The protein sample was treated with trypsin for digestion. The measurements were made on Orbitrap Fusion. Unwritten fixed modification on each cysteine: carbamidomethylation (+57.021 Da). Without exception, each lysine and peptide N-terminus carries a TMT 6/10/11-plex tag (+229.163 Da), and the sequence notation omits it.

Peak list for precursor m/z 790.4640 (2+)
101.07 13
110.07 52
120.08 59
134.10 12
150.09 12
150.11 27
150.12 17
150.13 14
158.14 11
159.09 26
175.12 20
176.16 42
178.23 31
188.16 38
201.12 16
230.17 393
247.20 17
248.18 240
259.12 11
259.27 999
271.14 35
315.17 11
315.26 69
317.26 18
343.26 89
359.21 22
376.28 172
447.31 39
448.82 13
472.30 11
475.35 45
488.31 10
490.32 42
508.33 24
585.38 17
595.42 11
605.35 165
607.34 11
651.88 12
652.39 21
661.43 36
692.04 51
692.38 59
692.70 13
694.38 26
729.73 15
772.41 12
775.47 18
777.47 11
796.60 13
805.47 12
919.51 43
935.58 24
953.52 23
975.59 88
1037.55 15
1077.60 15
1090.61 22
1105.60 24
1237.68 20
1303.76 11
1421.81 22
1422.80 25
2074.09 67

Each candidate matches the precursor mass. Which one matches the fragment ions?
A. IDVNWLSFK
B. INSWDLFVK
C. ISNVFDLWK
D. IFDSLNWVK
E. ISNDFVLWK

D, namely IFDSLNWVK.

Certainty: near certain, 99%
Labelled peaks:
376.28  y1 +K
475.35  y2 +V
661.43  y3 +W
775.47  y4 +N
975.59  y6 +SL
1090.61  y7 +D
1237.68  y8 +F
343.26  b1 +I
490.32  b2 +F
605.35  b3 +D
692.38  b4 +S
805.47  b5 +L
919.51  b6 +N
1105.60  b7 +W
315.26  a1
1077.60  a7
315.17  internal SLN
120.08  F immonium
159.09  W immonium
230.17  intact tag